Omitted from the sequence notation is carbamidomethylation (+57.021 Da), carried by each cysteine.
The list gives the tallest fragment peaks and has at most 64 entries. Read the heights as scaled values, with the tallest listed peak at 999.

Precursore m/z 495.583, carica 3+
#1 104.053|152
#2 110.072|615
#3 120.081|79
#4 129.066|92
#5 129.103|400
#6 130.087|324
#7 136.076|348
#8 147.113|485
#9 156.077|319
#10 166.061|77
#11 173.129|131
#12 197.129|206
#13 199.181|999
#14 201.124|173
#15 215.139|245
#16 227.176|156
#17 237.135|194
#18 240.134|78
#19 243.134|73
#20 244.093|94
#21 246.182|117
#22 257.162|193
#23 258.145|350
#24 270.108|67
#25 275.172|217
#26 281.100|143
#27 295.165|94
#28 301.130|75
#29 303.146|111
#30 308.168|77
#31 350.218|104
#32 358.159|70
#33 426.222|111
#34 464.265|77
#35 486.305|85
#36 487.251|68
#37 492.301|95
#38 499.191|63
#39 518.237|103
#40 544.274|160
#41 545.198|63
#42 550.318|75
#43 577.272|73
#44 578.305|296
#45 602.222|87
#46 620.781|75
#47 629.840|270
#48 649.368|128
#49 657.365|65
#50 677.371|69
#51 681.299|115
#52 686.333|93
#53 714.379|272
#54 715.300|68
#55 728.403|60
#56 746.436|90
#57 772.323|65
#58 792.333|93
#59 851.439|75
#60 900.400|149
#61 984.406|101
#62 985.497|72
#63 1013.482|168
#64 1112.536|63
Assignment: IIEDYHGLGPDQK - 99%
Elemental formula: C66H101N17O22; Bonds covered: 9 of 12; Order not fixed by the main ion series: E3-Y5, P10-D11
What each peak is: {"y(1)": 147.113, "y(2)": 275.172, "y(4)": 487.251, "y(5)": 544.274, "y(6)": 657.365, "y(7)": 714.379, "y(8)": 851.439, "y(8)(2+)": 426.222, "y(12)(2+)": 686.333, "b(2)": 227.176, "y(1)-H2O": 129.103, "y(1)-NH3": 130.087, "y(2)-H2O": 257.162, "y(2)-NH3": 258.145, "y(11)-H2O(2+)": 620.781, "a(2)": 199.181, "int IE-CO": 215.139, "int IE": 243.134, "int DQ": 244.093, "int GPD": 270.108, "int YH": 301.130, "int IED": 358.159, "int EDYH": 545.198, "imm(H)": 110.072, "imm(Y)": 136.076}
Looks chimeric with: VHINNVQYSQFH, 3+, precursor 495.91. Ions: y(1) 156.077, b(2) 237.135, y(2) 303.146, b(3) 350.218, b(4) 464.265, y(4) 518.237, b(5) 578.305, b(6) 677.371, y(5) 681.299

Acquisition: enzyme=trypsin. The experiment used HCD for fragmentation.